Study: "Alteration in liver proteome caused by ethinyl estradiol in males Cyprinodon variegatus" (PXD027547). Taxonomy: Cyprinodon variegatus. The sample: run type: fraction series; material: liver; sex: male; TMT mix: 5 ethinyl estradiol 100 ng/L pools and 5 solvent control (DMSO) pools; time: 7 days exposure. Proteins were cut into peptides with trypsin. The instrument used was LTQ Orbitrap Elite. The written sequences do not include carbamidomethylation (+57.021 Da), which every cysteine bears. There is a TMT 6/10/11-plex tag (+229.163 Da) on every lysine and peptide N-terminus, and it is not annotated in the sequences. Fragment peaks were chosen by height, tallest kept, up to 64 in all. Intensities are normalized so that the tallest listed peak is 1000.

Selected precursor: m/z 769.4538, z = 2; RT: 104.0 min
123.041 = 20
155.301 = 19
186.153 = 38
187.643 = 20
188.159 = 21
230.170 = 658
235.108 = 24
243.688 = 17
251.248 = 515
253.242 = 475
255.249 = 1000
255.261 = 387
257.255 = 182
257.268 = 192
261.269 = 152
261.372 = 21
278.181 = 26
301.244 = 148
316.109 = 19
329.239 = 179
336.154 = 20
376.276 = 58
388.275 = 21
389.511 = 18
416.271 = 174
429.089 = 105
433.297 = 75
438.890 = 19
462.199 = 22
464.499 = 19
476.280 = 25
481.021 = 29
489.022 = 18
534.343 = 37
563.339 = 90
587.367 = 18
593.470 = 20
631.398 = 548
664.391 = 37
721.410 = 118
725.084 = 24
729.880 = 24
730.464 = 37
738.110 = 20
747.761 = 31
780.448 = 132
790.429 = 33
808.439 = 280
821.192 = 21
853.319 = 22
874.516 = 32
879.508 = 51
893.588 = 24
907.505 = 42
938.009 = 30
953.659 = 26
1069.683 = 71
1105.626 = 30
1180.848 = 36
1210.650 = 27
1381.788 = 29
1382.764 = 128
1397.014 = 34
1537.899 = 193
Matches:
#1 VSFTGSVPTGK, 0.99
PTMs: only the fixed ones
Molecular formula: C64[13C]8H118N14[15N]2O20
Precursor error: +0.9 ppm
Matched intensity: 43%
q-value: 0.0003
Protein: Aldehyde dehydrogenase 9 family, member A1a, tandem duplicate 2 (A0A3Q2CWT6)
Location: 239-249
Observed mass: 1536.893 Da
Order not shown by the fragments: none
Peaks accounted for:
376.276  y(1) +K
433.297  y(2) +G
534.343  y(3) +T
631.398  y(4) +P
730.464  y(5) +V
874.516  y(7) +GS
329.239  b(1) +V
416.271  b(2) +S
563.339  b(3) +F
664.391  b(4) +T
721.410  b(5) +G
808.439  b(6) +S
907.505  b(7) +V
790.429  b(6)-H2O
301.244  a(1)
388.275  a(2)
780.448  a(6)
879.508  a(7)
1537.899  prec
336.154  int SFT
230.170  whole tag